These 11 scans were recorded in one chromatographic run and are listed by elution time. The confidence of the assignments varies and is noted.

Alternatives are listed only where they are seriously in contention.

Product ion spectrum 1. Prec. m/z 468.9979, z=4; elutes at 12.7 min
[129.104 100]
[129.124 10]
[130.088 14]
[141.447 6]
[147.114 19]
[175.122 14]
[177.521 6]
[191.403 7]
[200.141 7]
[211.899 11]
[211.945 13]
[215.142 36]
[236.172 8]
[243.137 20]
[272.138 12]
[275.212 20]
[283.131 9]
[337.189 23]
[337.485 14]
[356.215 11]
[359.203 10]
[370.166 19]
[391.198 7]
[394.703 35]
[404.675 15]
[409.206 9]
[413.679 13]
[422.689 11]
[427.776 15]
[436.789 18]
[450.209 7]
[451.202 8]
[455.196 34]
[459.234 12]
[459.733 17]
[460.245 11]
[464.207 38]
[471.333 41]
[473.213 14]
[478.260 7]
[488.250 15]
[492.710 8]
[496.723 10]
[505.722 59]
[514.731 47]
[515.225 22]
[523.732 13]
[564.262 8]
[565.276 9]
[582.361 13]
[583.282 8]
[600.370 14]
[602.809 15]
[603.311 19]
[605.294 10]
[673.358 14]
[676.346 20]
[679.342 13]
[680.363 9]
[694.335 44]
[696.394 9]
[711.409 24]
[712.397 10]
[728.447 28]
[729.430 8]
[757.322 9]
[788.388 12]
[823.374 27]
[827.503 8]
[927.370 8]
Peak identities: no ion series assigned
Proposed sequence: no peptide assigned

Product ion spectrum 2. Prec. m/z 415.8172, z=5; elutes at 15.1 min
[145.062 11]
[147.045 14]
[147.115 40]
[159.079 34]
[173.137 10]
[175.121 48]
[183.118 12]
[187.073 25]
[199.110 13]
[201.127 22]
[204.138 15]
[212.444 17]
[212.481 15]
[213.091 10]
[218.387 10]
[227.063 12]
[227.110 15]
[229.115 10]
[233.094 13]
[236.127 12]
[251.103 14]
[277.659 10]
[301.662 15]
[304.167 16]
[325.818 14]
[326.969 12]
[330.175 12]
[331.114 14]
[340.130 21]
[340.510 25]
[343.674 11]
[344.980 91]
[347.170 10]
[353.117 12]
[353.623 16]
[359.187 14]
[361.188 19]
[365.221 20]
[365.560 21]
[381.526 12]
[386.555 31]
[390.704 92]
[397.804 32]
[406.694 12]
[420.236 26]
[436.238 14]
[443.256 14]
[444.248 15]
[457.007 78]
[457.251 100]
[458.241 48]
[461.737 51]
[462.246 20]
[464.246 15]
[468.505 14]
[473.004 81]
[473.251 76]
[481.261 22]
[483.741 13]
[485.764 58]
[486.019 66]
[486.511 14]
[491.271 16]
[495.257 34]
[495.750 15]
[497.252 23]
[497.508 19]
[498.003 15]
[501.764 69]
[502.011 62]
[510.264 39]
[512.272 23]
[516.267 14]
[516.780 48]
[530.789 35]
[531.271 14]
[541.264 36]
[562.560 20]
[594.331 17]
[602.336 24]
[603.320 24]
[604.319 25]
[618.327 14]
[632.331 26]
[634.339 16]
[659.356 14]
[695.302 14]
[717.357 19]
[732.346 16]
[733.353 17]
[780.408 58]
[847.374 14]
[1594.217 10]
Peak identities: no ion series assigned
Proposed sequence: not identified

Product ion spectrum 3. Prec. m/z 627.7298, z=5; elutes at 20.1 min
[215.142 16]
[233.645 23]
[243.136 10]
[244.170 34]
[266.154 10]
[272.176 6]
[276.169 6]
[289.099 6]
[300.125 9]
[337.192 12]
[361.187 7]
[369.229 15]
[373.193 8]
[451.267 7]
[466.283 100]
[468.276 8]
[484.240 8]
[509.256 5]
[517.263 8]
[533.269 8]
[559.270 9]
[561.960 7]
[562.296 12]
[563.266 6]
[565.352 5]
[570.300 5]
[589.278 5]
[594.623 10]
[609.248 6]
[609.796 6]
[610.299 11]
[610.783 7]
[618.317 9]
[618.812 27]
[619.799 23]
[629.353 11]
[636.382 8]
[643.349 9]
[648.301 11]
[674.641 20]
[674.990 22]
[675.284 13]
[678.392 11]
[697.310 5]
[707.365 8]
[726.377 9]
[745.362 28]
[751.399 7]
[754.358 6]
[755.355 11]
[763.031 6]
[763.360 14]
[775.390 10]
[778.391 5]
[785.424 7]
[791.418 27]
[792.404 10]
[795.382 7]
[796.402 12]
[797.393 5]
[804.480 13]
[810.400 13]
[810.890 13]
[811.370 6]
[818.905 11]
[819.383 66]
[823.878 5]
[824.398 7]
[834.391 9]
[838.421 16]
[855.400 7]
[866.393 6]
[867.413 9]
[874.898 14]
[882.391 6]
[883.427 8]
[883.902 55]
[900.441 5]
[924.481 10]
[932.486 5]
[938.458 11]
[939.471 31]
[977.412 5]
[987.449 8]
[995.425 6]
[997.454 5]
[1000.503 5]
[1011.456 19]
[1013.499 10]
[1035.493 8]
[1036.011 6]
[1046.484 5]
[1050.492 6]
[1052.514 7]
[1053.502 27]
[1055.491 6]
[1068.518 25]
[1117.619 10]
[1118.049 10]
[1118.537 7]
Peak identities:
- y2, 272.176
- y3, 369.229
- y4, 466.283
- y4²⁺, 233.645
- y5, 565.352
- y6, 636.382
- y8, 804.480
- y9²⁺, 451.267
- y22³⁺, 707.365
- b3, 373.193
- b23³⁺, 745.362
- b11-NH3, 1055.491
Proposed sequence: LVC(cam)QGSEGALGHGVGPHQHSGPAPPAAVPPPR
Estimated probability: 90%
PTMs: carbamidomethylation on C3; Calculated mass: 3133.5628 Da; Precursor mass error: +15.9 ppm; Share of listed intensity explained: 18%

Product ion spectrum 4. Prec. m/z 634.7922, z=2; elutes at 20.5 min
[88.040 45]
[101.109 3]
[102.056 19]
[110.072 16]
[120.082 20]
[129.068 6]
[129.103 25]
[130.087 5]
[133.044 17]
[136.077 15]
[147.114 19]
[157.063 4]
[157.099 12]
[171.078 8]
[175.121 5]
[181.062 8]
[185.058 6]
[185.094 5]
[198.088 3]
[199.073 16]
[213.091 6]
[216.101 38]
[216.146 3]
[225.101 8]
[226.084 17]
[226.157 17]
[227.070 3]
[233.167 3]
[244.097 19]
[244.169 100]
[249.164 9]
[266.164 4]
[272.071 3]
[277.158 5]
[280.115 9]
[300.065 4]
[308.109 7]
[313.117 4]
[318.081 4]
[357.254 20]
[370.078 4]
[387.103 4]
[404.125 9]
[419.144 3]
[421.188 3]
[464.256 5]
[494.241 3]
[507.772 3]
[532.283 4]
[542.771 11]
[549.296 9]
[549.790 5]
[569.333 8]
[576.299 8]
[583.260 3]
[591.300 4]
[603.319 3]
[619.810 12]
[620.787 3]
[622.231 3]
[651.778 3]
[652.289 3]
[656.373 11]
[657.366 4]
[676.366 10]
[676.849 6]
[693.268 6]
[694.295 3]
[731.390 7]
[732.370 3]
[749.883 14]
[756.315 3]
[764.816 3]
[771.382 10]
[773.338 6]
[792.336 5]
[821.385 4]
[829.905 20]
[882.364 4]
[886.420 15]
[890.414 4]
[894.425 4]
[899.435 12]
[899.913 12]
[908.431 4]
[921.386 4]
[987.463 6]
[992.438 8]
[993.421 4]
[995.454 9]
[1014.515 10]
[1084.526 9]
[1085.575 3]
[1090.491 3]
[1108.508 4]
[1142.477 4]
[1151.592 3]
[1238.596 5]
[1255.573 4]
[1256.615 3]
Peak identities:
- y1, 175.121
- y5, 622.231
- y6, 693.268
- y7, 792.336
- y8, 921.386
- b2, 277.158
- a2, 249.164
- immonium D, 88.040
- immonium E, 102.056
- immonium C(cam), 133.044
- immonium Y, 136.077
Proposed sequence: YLAEVAC(cam)GDDR
Estimated probability: 75%
Apparently also in the isolation window: NEC(cam)FLSHKDDSPDLPK (3+, m/z 634.64): y1 147.114, b2 244.097, y2 244.169, y3 357.254, b3 404.125, y5 569.333, y8 886.420, y9 1014.515

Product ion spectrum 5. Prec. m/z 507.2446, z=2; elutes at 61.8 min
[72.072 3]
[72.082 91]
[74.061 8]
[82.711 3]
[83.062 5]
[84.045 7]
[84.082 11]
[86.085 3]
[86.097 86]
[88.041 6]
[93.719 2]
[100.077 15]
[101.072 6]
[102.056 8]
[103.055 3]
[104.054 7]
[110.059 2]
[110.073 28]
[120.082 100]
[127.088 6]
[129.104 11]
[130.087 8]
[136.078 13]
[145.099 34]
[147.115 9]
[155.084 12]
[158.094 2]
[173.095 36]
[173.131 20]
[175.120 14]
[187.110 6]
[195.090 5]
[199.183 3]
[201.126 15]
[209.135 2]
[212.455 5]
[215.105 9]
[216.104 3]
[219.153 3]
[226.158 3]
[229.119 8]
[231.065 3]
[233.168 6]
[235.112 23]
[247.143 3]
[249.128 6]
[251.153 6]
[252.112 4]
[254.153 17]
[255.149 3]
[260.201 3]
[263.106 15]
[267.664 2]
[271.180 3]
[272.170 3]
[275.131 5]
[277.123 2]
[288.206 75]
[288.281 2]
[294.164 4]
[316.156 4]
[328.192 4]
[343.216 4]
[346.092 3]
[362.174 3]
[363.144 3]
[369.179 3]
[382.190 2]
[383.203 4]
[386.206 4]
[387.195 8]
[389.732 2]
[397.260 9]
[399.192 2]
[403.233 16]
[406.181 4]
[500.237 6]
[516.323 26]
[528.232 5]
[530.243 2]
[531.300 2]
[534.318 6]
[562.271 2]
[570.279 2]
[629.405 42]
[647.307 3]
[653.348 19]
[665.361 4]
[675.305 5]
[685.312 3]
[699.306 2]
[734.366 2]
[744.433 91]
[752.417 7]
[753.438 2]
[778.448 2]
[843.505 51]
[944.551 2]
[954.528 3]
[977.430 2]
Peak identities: no ion series assigned
Proposed sequence: none found

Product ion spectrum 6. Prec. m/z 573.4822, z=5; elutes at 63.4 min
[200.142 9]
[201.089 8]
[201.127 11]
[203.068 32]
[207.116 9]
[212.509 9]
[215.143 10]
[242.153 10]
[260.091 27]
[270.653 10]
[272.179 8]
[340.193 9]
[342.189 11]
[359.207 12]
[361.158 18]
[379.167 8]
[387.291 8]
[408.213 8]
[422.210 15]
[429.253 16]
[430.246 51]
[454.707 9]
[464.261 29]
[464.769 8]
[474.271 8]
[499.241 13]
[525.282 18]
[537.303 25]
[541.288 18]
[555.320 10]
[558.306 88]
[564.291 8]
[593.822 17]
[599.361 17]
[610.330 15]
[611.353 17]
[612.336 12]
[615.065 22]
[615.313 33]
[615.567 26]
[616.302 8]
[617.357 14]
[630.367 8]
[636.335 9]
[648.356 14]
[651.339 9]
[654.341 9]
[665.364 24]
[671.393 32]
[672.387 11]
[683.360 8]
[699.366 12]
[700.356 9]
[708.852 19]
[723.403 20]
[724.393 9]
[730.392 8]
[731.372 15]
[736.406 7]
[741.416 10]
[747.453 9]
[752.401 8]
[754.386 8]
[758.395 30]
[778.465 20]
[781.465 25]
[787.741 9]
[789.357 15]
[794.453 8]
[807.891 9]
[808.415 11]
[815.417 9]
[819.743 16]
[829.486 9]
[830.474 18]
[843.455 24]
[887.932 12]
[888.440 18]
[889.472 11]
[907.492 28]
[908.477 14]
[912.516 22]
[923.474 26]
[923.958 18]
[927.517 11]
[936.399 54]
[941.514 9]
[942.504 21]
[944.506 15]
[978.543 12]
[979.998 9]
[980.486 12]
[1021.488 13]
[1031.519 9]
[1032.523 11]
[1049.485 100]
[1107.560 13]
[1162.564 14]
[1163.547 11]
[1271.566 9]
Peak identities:
- y5, 611.353
- y6³⁺, 242.153
- y7, 781.465
- y8, 912.516
- y9²⁺, 525.282
- y10²⁺, 593.822
- y11²⁺, 651.339
- y12²⁺, 708.852
- y13²⁺, 758.395
- y15²⁺, 887.932
- y17²⁺, 979.998
- y18³⁺, 699.366
- y21³⁺, 819.743
- b2, 203.068
- b3, 260.091
- y15²⁺ 13C, 888.440
Proposed sequence: SDGFPTYHLAC(cam)VVDDHHMGISHVLR
Estimated probability: 90%
PTMs: carbamidomethylation on C11; Calculated mass: 2862.3330 Da; Precursor mass error: +14.5 ppm; Share of listed intensity explained: 18%

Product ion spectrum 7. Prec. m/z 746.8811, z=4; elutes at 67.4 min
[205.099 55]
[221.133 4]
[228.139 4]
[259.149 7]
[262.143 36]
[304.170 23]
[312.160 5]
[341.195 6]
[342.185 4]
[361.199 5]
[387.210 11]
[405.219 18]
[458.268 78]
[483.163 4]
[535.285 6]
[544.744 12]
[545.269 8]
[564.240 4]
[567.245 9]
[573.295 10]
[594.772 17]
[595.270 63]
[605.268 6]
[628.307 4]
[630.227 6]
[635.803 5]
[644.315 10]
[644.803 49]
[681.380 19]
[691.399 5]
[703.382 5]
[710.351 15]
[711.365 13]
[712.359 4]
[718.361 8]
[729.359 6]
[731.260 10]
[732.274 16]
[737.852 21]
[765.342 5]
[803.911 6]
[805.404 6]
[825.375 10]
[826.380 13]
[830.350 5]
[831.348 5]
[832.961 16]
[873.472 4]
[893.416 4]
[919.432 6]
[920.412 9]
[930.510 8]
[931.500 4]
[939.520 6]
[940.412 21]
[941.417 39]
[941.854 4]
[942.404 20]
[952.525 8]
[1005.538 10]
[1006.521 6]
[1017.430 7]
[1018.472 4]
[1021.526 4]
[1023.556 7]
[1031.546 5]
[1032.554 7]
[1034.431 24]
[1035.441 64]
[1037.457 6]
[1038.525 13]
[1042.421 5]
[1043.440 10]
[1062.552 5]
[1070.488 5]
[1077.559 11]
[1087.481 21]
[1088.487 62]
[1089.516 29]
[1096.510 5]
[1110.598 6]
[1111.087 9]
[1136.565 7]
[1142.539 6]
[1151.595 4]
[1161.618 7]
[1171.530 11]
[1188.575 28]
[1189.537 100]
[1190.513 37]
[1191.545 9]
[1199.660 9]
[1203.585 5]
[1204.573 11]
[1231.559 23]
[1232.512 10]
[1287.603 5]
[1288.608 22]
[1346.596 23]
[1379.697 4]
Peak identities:
- y5, 681.380
- y5²⁺, 341.195
- y10, 1199.660
- y14²⁺, 832.961
- y19²⁺, 1110.598
- b4, 567.245
- b6, 765.342
- b15²⁺, 893.416
- b16³⁺, 628.307
Proposed sequence: HEHYPTPSGWQPPRDPPPNLPYFVR
Estimated probability: 60%

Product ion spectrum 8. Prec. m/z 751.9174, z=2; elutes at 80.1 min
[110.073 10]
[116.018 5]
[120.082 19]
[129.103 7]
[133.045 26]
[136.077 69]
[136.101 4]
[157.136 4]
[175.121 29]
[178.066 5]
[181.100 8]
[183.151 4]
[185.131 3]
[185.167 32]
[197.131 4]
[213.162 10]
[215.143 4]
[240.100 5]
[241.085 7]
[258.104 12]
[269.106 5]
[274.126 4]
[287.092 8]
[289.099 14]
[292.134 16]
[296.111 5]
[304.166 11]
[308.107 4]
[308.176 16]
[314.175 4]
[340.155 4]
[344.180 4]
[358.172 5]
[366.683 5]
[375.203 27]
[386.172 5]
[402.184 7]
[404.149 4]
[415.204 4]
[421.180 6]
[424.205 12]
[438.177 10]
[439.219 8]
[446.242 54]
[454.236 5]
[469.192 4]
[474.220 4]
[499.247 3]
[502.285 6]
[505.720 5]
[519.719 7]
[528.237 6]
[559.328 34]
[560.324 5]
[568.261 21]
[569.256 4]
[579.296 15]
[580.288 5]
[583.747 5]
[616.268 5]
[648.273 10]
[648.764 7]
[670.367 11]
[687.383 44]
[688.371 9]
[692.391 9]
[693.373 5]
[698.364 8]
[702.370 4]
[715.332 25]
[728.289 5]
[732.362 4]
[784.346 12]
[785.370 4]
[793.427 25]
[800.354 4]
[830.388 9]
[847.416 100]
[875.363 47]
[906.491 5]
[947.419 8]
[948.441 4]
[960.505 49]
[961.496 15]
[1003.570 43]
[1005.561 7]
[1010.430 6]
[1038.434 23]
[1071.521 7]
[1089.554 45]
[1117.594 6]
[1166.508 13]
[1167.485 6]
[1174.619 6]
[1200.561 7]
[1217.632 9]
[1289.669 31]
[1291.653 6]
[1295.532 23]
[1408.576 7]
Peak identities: no ion series assigned
Proposed sequence: unidentified

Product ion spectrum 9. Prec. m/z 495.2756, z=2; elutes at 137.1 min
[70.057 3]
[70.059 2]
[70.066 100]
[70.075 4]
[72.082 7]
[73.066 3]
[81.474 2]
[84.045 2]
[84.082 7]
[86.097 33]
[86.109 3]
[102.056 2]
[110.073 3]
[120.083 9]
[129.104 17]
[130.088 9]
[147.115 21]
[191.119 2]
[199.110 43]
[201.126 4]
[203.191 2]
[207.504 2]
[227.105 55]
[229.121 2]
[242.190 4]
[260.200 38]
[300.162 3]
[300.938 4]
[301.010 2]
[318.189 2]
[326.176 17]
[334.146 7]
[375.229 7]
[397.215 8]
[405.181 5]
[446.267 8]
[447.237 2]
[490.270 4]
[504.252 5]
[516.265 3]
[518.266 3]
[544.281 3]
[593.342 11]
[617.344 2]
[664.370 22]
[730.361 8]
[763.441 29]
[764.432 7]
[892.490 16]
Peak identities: no ion series assigned
Proposed sequence: no peptide assigned

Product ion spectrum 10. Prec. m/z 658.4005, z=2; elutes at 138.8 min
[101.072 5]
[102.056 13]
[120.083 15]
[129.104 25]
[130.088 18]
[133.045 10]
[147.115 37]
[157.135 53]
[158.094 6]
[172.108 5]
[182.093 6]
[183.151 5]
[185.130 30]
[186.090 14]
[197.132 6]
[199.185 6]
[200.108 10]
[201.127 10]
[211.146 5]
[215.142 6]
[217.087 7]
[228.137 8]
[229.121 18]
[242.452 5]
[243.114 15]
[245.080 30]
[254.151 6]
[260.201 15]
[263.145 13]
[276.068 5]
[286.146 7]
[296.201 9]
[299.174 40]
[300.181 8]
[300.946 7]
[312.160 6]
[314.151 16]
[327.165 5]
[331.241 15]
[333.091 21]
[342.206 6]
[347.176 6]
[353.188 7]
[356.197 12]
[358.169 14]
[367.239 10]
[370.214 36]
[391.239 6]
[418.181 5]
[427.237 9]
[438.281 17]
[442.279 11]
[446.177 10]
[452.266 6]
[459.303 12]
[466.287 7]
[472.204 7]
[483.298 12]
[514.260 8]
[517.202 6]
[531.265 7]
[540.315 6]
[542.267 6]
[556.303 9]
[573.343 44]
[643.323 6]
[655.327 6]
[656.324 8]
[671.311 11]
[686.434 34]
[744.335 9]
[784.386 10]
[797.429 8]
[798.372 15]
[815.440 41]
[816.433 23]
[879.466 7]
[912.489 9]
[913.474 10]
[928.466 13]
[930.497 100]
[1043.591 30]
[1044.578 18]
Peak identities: no ion series assigned
Proposed sequence: unassigned

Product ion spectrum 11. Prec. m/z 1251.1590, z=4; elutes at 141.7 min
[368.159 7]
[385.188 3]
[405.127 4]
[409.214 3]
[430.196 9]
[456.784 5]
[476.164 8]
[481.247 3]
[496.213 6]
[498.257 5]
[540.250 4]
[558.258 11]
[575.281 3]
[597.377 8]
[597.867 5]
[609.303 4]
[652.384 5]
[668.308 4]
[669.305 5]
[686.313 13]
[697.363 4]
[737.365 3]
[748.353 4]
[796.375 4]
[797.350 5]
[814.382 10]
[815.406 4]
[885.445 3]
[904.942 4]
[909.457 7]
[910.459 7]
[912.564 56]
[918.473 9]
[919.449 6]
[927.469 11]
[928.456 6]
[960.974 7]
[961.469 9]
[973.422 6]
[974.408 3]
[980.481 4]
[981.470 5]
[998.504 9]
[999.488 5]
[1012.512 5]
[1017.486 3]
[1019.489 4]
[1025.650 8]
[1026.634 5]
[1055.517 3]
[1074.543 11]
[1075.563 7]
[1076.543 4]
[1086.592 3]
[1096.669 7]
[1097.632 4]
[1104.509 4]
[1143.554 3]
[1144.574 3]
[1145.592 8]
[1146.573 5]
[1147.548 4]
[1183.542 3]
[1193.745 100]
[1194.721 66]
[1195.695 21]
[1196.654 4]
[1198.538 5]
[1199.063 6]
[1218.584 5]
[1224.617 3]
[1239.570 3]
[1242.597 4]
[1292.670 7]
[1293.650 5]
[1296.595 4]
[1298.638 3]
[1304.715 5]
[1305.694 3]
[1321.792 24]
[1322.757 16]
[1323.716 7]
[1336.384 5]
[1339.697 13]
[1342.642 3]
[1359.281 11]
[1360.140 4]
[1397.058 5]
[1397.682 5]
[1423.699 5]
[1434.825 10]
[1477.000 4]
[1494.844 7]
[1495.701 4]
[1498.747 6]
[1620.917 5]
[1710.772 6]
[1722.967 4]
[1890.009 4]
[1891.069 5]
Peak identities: no ion series assigned
Proposed sequence: no peptide assigned

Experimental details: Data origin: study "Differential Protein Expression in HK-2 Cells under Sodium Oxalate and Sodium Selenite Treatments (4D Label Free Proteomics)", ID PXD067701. Species sampled: Homo sapiens. Human proximal tubular HK-2 cells were exposed to sodium oxalate (with sodium selenite also studied) to investigate oxalate-induced injury and ferroptosis by label-free proteomics. These runs hold untreated HK-2 cells and sodium oxalate-treated cells, three replicates each. Sample conditions: strain: HK-2; material: cells. Digestion: trypsin. Setup: Q Exactive, HCD.